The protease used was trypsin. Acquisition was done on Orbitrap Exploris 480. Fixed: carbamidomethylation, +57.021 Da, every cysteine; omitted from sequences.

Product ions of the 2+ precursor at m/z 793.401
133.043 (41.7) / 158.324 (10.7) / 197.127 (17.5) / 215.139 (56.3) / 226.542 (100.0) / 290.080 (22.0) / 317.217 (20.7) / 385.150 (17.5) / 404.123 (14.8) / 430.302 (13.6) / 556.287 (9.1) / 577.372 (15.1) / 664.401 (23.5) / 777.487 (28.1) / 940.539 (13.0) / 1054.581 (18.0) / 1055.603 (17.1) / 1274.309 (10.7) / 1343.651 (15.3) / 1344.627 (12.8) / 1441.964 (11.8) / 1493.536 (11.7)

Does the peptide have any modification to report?
No, none.

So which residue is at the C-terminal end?
Lysine [K].

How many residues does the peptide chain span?
Its length is 13 residues.

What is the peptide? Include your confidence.
EICENYLSFLGIK 0.99

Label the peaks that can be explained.
317.217 y3+, 430.302 y4+, 577.372 y5+, 664.401 y6+, 777.487 y7+, 940.539 y8+, 1054.581 y9+, 1343.651 y11+, 385.150 b3-H2O+, 215.139 a2+, 290.080 internal-CE, 404.123 internal-CEN, 133.043 immonium C(cam)

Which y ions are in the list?
y3, y4, y5, y6, y7, y8, y9 and y11.

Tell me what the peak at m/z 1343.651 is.
m/z: 1343.651 | Ion: y11+ | Description: the last 11 residues (CENYLSFLGIK), charge 1+

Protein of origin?
Acetate kinase (ackA, A0A1M7TBT8), residues 342 to 354.

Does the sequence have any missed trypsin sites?
There are none.